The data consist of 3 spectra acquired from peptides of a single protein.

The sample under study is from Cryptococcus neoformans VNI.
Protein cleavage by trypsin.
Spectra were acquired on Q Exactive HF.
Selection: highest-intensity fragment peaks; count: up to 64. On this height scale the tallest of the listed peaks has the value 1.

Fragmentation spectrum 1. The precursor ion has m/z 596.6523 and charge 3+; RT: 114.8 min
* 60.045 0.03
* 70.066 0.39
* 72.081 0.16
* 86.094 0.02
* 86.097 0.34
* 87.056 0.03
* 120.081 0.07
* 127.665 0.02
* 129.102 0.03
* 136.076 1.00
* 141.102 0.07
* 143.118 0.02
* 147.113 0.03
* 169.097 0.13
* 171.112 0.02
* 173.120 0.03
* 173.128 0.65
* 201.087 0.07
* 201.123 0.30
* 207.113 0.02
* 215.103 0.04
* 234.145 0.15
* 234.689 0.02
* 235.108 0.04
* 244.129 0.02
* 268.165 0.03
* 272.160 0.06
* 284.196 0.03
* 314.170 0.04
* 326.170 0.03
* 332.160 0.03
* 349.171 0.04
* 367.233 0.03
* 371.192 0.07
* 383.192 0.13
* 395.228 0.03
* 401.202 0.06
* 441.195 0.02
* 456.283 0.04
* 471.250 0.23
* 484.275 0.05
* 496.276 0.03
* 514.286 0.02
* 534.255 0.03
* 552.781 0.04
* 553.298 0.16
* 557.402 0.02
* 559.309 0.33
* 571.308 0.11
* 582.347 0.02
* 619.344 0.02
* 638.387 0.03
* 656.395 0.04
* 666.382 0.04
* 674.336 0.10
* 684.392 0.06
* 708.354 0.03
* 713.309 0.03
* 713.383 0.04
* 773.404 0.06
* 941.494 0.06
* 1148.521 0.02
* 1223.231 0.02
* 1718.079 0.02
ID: SIAELGIYPAVDPLDSK 99%
Marked peaks:
60.045 → a1
70.066 → imm P
72.081 → imm V
86.097 → imm L/I
129.102 → y1-H2O
136.076 → imm Y
141.102 → int(PA-CO)
143.118 → int(LG-CO)
147.113 → y1
169.097 → int(PA)
171.112 → int(LG)
173.128 → a2
201.087 → int(AE)
201.123 → b2
215.103 → int(VD)
234.145 → y2
268.165 → int(PAV)
272.160 → b3
284.196 → int(LGI)
314.170 → int(IAE)
326.170 → int(DPL)
332.160 → int(YPA)
349.171 → y3
371.192 → int(AELG)
383.192 → b4-H2O
401.202 → b4
441.195 → int(DPLD)
471.250 → y9^2+
496.276 → b5-H2O
514.286 → b5
552.781 → y10^2+
553.298 → b6-H2O
559.309 → y5
571.308 → b6
656.395 → a7
666.382 → b7-H2O
674.336 → y6
684.392 → b7
773.404 → y7
941.494 → y9

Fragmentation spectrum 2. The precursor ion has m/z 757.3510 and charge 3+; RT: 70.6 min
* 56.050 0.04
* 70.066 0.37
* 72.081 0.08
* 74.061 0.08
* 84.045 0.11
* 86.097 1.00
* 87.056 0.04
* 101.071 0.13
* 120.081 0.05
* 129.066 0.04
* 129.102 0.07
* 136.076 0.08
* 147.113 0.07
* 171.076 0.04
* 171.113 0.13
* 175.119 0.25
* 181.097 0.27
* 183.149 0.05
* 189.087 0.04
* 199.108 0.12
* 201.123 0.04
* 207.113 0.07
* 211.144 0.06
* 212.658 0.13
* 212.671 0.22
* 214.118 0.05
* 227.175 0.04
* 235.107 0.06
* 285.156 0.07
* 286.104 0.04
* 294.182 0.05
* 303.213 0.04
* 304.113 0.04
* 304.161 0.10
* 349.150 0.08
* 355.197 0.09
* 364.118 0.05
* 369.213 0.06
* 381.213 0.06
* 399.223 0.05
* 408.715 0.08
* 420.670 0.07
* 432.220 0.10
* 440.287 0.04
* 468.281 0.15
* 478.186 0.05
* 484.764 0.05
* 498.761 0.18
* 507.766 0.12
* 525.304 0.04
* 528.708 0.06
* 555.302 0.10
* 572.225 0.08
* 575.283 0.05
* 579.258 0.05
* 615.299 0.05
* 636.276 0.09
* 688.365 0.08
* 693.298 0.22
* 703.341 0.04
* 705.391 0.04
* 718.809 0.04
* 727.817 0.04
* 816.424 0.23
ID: IPSAVGYQPTLSTDM[Oxidation]GGM[Oxidation]QER 99%
Marked peaks:
70.066 → imm P
72.081 → imm V
74.061 → imm T
84.045 → imm E-H2O
86.097 → imm L/I
101.071 → imm Q
136.076 → imm Y
171.076 → int(ST-H2O)
171.113 → int(AV)
175.119 → y1
181.097 → int(PT-H2O)
183.149 → a2
189.087 → int(ST)
199.108 → int(PT)
201.123 → int(LS)
211.144 → b2
286.104 → int(STD-H2O)
304.113 → int(STD)
304.161 → y2
349.150 → int(GYQ)
355.197 → int(PSAV)
364.118 → int(TDM[Oxidation])
369.213 → b4
399.223 → int(PTLS)
420.670 → y7^2+
432.220 → y3
440.287 → a5
468.281 → b5
478.186 → y8^2+
525.304 → b6
528.708 → y9^2+
572.225 → y10^2+
575.283 → int(PSAVGY)
579.258 → y4
615.299 → int(PTLSTD)
636.276 → y5
688.365 → b7
693.298 → y6
718.809 → y13-H2O^2+
727.817 → y13^2+
816.424 → b8

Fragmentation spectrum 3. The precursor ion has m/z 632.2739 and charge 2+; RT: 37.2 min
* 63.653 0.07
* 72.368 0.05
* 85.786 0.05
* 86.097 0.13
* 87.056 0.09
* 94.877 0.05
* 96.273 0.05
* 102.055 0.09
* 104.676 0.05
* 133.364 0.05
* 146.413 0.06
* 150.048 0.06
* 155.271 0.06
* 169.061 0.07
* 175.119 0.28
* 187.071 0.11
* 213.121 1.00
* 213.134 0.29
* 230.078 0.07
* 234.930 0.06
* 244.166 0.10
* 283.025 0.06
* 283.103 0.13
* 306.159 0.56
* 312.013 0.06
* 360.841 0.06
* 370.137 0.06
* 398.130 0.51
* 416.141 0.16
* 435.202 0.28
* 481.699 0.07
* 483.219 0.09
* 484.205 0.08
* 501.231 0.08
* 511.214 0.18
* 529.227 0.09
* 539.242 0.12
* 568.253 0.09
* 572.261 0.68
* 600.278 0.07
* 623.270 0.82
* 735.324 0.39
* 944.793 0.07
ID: EGNDLYHEMR 99%
Marked peaks:
86.097 → imm L/I
87.056 → imm N
102.055 → a1
169.061 → b2-H2O
175.119 → y1
187.071 → b2
230.078 → int(ND)
283.103 → b3-H2O
306.159 → y2
398.130 → b4-H2O
416.141 → b4
435.202 → y3
501.231 → a5
511.214 → b5-H2O
529.227 → b5
539.242 → y8^2+
572.261 → y4
623.270 → precursor-H2O^2+
735.324 → y5

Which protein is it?
ATP synthase subunit beta (CNAG_05918, J9VPP7).

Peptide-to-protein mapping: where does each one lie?
EGNDLYHEMR (261-270), IPSAVGYQPTLSTDMGGMQER (343-363), SIAELGIYPAVDPLDSK (406-422).

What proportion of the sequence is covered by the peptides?
They cover 48 of 547 residues (9%).